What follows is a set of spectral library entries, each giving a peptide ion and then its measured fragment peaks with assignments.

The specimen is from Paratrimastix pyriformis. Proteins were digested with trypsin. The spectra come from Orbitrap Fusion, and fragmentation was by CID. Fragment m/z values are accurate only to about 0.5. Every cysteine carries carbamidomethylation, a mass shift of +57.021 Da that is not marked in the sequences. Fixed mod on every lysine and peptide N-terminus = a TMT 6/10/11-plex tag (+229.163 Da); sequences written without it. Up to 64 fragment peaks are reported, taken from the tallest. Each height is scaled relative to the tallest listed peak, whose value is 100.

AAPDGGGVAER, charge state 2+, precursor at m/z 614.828
```
175.15 (3) <y1>
230.21 (13)
273.26 (8) <a1>
287.10 (1)
300.19 (1)
301.27 (22) <b1>
340.15 (2)
344.25 (8) <a2>
358.16 (4) <y3-NH3>
372.23 (27) <b2>
372.87 (2)
375.11 (1) <y3>
413.85 (1)
427.72 (3)
469.15 (1)
486.24 (1)
487.17 (1)
512.19 (1)
582.04 (1)
583.32 (3)
584.25 (93) <b4>
585.46 (5)
588.14 (1)
593.71 (4)
596.90 (2)
602.75 (1)
605.76 (12) <precursor-H2O 2+>
628.25 (1)
641.22 (1)
644.55 (1)
645.25 (100) <y7>
646.29 (7) <y7 13C>
698.22 (2)
755.23 (11) <b7>
756.22 (1) <b7 13C>
760.24 (2)
826.39 (3) <a8>
854.40 (13) <b8>
855.50 (1) <b8 13C>
857.43 (43) <y9>
925.36 (8) <b9>
928.41 (20) <y10>
929.91 (1)
999.55 (8)
1026.40 (1)
1053.71 (2)
1054.54 (19) <b10>
1070.40 (4)
1071.41 (21)
1072.42 (8)
1073.49 (4)
1074.45 (5)
```
Estimated confidence: confident

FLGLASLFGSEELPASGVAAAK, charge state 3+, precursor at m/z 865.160
```
376.31 (50) <y1>
377.26 (10)
412.17 (9)
447.31 (67) <y2>
448.44 (8) <y2 13C>
483.15 (16)
500.90 (58) <y9 2+>
516.20 (6)
518.23 (49) <y3>
519.16 (8) <y3 13C>
539.79 (8) <b8 2+>
554.17 (19)
555.17 (10)
557.12 (6)
589.27 (50) <y4>
590.39 (13) <y4 13C>
625.44 (12)
626.37 (7)
663.29 (8)
667.36 (16) <b11-H2O 2+>
676.52 (12) <b11 2+>
688.33 (7) <y5>
689.41 (10)
731.40 (13) <b5>
732.32 (19)
741.01 (71) <b12 2+>
745.41 (28) <y6>
746.39 (12) <y6 13C>
788.47 (10) <b13-H2O 2+>
797.52 (63) <b13 2+>
798.44 (22)
818.48 (7) <b6>
832.39 (12) <y7 or y15 2+>
833.43 (9)
853.78 (13)
881.95 (8) <b15 2+>
925.71 (11)
931.58 (17) <b7>
932.62 (10) <b7 13C>
944.67 (17) <b17-H2O 2+>
1000.62 (100) <y9>
1001.64 (60) <y9 13C>
1003.44 (69) <b18 2+>
1030.04 (7)
1039.07 (60)
1073.97 (14) <b20 2+>
1074.71 (76)
1078.60 (19) <b8>
1079.62 (14) <b8 13C>
1080.36 (6)
1109.56 (17) <b21 2+ or y21 2+>
1110.21 (57)
1111.35 (8)
1113.61 (10) <y10>
1114.90 (10)
1135.90 (7)
1222.78 (8) <b10>
1223.71 (8) <b10 13C>
1480.90 (12) <b12>
1481.77 (10) <b12 13C>
1593.94 (55) <b13>
1594.92 (62) <b13 13C>
1595.88 (15)
1596.88 (7)
```
Estimated confidence: confident